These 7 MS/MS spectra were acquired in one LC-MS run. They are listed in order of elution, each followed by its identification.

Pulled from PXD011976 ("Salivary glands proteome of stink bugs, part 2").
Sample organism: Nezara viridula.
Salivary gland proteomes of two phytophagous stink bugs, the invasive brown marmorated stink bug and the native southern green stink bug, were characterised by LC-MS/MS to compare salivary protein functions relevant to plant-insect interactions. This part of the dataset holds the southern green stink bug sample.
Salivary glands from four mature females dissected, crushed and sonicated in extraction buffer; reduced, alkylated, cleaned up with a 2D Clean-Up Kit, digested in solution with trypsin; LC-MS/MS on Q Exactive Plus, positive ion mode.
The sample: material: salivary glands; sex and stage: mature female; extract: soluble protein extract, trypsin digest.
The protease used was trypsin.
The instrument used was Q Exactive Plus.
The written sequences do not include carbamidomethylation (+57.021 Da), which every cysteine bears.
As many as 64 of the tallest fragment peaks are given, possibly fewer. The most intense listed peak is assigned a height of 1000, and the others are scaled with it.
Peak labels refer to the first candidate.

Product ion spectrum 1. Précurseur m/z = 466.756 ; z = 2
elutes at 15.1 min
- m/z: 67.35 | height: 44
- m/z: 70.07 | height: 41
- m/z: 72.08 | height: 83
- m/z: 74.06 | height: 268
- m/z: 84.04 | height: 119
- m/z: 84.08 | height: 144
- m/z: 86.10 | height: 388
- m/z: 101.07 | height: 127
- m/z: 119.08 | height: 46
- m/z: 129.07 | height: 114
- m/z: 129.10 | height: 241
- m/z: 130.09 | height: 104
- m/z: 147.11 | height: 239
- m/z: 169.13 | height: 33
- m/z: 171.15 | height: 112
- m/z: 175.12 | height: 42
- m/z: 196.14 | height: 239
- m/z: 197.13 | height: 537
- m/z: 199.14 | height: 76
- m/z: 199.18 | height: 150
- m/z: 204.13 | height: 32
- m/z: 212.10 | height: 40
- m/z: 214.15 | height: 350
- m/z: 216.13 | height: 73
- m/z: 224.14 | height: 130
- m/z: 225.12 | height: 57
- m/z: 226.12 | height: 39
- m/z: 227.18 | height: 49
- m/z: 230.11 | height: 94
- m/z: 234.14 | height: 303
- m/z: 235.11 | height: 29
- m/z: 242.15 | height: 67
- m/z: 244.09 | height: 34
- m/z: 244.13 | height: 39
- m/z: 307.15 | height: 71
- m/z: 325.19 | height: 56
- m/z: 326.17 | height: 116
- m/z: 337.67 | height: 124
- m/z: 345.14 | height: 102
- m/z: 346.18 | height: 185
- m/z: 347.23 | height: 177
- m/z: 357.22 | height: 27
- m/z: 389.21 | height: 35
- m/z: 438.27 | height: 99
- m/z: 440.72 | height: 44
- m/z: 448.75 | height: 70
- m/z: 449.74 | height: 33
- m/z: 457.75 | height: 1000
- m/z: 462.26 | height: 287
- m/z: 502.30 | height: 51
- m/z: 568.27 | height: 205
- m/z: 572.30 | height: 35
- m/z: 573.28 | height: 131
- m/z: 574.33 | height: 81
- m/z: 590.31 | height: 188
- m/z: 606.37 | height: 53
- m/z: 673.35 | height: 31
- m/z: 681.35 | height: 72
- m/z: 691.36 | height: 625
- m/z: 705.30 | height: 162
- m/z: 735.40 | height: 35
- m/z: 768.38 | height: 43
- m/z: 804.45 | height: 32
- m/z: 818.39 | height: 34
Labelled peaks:
mz,ion
147.11,y1 +K
234.14,y2 +S
347.23,y3 +L
462.26,y4 +D
590.31,y5 +Q
691.36,y6 +T
346.18,y6++
804.45,y7 +I
242.15,b2 +QI
129.10,y1-H2O
130.09,y1-NH3
216.13,y2-H2O
572.30,y5-H2O
573.28,y5-NH3
673.35,y6-H2O
337.67,y6-NH3++
224.14,b2-H2O
225.12,b2-NH3
325.19,b3-H2O
326.17,b3-NH3
568.27,b5-H2O
681.35,b6-H2O
768.38,b7-H2O
101.07,a1
214.15,a2
457.75,precursor-H2O++
212.10,int. TQ-H2O
230.11,int. TQ
244.09,int. QD
345.14,int. TQD
74.06,immonium T
84.04,immonium Q-NH3
84.08,immonium K-NH3
86.10,immonium L/I
Putative peptide: QITQDLSK
Match confidence: 0.99
Also possible: none

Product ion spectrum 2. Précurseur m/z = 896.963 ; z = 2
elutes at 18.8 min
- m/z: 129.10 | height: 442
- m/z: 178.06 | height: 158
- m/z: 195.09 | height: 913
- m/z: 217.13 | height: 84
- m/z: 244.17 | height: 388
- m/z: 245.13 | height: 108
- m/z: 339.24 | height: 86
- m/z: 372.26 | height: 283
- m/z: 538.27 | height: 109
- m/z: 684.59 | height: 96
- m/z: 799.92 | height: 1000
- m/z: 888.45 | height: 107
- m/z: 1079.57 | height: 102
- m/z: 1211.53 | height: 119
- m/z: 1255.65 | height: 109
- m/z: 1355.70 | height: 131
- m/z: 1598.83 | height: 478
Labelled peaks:
mz,ion
244.17,y2 +PK
372.26,y3 +K
1255.65,y11
1598.83,y14 +PFV
799.92,y14++
195.09,b2 +GH
538.27,b5 +PFV
1211.53,b11
129.10,y1-H2O
888.45,precursor-NH3++
217.13,int. PF-CO
245.13,int. PF
339.24,int. PIK
Putative peptide: GHPFVCNNSPTPIKPK
Match confidence: 0.90
Also possible: none

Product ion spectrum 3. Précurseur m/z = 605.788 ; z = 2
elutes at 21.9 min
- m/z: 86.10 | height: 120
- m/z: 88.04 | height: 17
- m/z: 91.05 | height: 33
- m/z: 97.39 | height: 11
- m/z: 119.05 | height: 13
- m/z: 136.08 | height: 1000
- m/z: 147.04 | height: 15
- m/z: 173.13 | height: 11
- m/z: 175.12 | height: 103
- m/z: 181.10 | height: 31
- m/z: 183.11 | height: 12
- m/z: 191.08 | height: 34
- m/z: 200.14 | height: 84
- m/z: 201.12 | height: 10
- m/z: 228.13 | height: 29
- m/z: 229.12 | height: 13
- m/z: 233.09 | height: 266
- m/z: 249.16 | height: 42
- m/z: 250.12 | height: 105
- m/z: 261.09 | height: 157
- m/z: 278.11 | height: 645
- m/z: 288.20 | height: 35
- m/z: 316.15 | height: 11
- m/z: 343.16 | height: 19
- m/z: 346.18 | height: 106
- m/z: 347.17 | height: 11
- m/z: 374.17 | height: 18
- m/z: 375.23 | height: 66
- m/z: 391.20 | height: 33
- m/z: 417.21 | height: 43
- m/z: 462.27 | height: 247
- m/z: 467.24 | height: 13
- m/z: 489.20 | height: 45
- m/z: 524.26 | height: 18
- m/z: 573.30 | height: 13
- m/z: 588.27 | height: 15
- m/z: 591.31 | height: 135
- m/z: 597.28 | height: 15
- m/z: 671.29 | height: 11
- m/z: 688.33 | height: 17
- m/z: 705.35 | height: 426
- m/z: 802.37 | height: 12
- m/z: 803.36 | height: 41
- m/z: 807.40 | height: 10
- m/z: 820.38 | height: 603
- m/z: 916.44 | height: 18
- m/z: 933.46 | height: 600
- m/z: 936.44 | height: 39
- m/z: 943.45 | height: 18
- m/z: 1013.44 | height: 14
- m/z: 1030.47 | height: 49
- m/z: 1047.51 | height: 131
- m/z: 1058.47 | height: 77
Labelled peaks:
mz,ion
175.12,y1 +R
288.20,y2 +L
375.23,y3 +S
462.27,y4 +S
591.31,y5 +E
705.35,y6 +N
820.38,y7 +D
933.46,y8 +L
467.24,y8++
1047.51,y9 +N
524.26,y9++
278.11,b2 +YN
391.20,b3 +L
573.30,y5-H2O
688.33,y6-NH3
802.37,y7-H2O
803.36,y7-NH3
916.44,y8-NH3
1030.47,y9-NH3
261.09,b2-NH3
374.17,b3-NH3
489.20,b4-NH3
250.12,a2
597.28,precursor-NH3++
173.13,int. SL-CO
183.11,int. SL-H2O
200.14,int. NL-CO
201.12,int. SL
228.13,int. NL
229.12,int. LD
343.16,int. NLD
86.10,immonium L/I
88.04,immonium D
136.08,immonium Y
Putative peptide: YNLDNESSLR
Match confidence: 0.99
Also possible: none

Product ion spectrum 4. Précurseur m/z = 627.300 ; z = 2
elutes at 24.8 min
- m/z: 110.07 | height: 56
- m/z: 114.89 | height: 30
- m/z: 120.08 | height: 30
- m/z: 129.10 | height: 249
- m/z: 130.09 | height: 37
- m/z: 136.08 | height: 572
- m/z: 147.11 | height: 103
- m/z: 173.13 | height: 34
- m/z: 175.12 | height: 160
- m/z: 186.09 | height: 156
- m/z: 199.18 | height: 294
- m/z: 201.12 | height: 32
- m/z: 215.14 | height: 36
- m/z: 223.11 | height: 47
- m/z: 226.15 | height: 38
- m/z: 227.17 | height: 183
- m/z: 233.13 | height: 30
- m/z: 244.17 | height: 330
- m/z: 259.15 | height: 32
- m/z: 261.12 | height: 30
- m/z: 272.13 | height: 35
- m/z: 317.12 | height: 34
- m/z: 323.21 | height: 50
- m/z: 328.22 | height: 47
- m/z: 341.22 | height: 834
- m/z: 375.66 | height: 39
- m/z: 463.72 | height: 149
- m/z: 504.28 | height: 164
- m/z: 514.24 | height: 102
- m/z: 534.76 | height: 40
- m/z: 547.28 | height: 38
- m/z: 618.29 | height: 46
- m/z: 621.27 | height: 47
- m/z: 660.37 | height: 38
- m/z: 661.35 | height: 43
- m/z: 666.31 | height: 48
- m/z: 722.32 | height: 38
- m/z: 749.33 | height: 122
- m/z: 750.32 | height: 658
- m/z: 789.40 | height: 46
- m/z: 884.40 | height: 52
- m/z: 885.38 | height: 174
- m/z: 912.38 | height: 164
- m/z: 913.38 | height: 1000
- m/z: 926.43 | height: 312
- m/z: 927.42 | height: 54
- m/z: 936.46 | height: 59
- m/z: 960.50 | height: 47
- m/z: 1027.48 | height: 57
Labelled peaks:
mz,ion
147.11,y1 +K
244.17,y2 +P
341.22,y3 +P
504.28,y4 +Y
272.13,b2 +RD
621.27,b4 +WY
750.32,b5 +E
375.66,b5++
913.38,b6 +Y
129.10,y1-H2O
130.09,y1-NH3
226.15,y2-H2O
323.21,y3-H2O
722.32,a5
618.29,precursor-H2O++
233.13,int. YP-CO
261.12,int. YP
136.08,immonium Y
Putative peptide: RDWYEYPPK
Match confidence: 0.99
Also possible: none

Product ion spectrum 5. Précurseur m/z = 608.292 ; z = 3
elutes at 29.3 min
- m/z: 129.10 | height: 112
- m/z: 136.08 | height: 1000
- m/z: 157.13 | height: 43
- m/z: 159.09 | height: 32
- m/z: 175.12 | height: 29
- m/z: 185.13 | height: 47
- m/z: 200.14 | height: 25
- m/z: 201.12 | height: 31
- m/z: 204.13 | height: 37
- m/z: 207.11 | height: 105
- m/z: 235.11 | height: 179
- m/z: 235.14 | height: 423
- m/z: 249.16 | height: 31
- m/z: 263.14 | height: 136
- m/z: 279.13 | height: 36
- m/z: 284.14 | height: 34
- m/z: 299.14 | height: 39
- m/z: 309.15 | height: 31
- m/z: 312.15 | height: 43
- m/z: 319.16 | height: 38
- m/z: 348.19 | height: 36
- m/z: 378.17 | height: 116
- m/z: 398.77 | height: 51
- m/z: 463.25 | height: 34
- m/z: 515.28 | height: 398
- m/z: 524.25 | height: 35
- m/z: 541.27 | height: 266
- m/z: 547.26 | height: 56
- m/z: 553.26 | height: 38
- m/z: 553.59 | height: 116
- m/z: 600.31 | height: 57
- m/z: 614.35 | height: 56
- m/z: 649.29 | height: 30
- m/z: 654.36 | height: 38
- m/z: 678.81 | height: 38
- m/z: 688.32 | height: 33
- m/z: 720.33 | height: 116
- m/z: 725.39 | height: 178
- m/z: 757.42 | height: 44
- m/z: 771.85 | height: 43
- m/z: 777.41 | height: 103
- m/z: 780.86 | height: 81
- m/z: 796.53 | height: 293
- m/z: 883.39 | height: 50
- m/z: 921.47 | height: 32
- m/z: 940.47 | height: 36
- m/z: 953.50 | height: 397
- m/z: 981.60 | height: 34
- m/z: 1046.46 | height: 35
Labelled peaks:
mz,ion
204.13,y2 +GK
319.16,y3 +D
515.28,y5 +PV
614.35,y6 +V
777.41,y7 +Y
940.47,y8 +Y
649.29,b5
720.33,b6 +A
883.39,b7 +Y
1046.46,b8 +Y
129.10,y1-H2O
312.15,int. PVD
136.08,immonium Y
Putative peptide: NKDYQAYYYVPVDGK
Match confidence: 0.99
Also possible: none

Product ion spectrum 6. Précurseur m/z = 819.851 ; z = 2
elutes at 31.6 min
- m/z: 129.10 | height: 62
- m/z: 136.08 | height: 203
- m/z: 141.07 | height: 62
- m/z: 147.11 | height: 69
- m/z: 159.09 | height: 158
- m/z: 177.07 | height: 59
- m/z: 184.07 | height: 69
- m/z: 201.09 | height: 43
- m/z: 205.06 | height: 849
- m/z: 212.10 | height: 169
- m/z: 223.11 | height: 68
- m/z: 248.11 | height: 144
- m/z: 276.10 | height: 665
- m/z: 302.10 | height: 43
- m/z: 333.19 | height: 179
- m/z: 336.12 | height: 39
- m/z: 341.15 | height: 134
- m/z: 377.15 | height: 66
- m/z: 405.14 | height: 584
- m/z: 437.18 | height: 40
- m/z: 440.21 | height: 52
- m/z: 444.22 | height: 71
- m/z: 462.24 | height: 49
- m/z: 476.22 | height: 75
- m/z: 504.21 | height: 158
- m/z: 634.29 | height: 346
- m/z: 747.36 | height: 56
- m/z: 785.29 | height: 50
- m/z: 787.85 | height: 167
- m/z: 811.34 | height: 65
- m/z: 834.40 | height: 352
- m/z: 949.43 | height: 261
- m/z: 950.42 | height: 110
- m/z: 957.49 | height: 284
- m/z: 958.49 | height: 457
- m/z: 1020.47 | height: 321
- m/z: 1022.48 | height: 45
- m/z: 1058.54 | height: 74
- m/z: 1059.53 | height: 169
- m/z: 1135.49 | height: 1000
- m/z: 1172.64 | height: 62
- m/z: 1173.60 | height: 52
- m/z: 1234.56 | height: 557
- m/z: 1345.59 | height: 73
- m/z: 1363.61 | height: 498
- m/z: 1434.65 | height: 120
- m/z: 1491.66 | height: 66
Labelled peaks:
mz,ion
147.11,y1 +K
333.19,y2 +W
462.24,y3 +E
634.29,y5 +GD
747.36,y6 +L
834.40,y7 +S
949.43,y8 +D
1020.47,y9 +A
1135.49,y10 +D
1234.56,y11 +V
1363.61,y12 +E
1434.65,y13 +A
1491.66,y14 +G
205.06,b2 +M(ox)G
276.10,b3 +A
405.14,b4 +E
504.21,b5 +V
129.10,y1-H2O
444.22,y3-H2O
1345.59,y12-H2O
141.07,b2-CH4SO
212.10,b3-CH4SO
341.15,b4-CH4SO
440.21,b5-CH4SO
177.07,a2
248.11,a3
377.15,a4
476.22,a5
787.85,precursor-CH4SO++
811.34,precursor-NH3++
201.09,int. AE
302.10,int. DAD
159.09,immonium W
Putative peptide: M(ox)GAEVDADSLGDEWK
Match confidence: 0.99
Also possible: none

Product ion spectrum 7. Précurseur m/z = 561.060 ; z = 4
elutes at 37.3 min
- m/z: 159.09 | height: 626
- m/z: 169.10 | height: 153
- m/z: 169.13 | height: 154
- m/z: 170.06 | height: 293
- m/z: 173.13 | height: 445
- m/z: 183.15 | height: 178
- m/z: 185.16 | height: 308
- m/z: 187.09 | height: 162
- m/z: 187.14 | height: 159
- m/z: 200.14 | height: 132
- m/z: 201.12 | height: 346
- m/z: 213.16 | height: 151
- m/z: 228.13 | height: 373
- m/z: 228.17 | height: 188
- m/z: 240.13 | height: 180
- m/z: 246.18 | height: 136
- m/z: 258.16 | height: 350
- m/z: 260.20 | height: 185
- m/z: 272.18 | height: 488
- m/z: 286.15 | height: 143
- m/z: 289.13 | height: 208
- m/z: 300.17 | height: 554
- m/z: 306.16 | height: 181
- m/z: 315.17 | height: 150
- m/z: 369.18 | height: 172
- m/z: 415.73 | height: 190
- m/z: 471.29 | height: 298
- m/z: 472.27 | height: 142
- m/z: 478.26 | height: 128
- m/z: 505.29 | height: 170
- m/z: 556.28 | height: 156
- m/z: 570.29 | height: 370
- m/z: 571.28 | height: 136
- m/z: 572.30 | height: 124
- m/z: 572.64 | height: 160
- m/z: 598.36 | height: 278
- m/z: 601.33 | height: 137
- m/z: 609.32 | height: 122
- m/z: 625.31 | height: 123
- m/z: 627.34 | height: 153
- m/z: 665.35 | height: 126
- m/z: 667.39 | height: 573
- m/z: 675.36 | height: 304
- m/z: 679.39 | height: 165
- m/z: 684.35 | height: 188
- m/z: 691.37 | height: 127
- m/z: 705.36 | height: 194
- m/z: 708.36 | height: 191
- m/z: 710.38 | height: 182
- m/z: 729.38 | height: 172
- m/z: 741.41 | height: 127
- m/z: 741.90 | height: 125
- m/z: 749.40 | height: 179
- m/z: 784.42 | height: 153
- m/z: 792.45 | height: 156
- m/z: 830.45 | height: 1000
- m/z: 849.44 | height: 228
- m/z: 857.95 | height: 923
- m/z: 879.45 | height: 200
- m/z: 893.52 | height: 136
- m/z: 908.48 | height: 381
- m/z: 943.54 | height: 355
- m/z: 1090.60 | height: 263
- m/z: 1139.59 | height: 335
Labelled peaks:
mz,ion
260.20,y2 +LK
667.39,y6
830.45,y7 +Y
415.73,y7++
943.54,y8 +L
472.27,y8++
1090.60,y9 +F
857.95,y15++
572.30,y15+++
300.17,b2 +IW
665.35,y11-NH3++
729.38,y12-H2O++
849.44,y15-NH3++
272.18,a2
240.13,int. PAA
369.18,int. PAAE
159.09,immonium W
572.64,y15+++ iso1
Putative peptide: IWVKPAAEQQFLYGHNVLK
Match confidence: 0.90
Also possible: none